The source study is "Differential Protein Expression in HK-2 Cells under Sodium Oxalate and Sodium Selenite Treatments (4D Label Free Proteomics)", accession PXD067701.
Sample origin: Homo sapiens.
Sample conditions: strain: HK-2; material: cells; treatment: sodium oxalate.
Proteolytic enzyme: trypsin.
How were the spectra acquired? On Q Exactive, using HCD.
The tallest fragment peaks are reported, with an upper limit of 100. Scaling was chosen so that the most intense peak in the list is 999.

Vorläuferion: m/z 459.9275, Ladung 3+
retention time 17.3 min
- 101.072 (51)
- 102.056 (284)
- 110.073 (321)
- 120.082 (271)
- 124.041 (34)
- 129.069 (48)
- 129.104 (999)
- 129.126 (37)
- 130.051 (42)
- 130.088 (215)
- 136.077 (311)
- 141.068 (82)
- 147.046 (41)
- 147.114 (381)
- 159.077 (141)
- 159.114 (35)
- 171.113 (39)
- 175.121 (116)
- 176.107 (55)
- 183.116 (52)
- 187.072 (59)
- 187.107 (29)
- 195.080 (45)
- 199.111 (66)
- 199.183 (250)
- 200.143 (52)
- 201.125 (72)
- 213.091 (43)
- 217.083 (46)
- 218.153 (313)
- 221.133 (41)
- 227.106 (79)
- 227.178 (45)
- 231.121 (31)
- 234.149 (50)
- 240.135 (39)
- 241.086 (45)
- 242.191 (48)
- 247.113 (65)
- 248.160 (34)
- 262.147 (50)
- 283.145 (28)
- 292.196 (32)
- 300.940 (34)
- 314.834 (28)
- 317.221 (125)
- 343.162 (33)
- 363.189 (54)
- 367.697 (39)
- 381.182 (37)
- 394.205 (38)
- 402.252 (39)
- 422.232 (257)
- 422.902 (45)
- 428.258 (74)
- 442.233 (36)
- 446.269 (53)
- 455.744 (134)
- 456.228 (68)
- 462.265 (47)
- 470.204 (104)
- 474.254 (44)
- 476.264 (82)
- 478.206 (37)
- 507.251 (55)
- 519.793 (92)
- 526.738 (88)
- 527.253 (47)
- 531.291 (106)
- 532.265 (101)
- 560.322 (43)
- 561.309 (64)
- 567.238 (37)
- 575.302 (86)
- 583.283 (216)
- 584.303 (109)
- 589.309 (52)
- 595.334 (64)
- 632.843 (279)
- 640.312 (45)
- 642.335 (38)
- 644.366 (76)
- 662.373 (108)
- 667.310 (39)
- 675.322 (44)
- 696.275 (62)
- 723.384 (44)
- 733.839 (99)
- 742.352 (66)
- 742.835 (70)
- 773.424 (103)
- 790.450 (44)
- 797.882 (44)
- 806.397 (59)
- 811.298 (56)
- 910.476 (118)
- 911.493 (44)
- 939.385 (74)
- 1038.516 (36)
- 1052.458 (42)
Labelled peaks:
ion	m/z
imm. E	102.056
imm. H	110.073
y1	175.121
b6++	367.697
y3	402.252
y10+++	422.232
y7++	455.744
y8++	519.793
y4	531.291
y9-H2O++	575.302
y9++	584.303
y10++	632.843
y5	644.366
y6	773.424
y7	910.476
Proposed sequence: LPEKHEIENLR, probability 0.99
Modified residues: none
Chemical formula: C60H100N18O19
Calculated mass: 1376.7412 Da
Precursor mass error: +14.1 ppm
Backbone bonds with an ion: 9 of 10
Taxon: Homo sapiens
Precursor neutral mass: 1376.761 Da
Peptide ends: one end was not made by the enzyme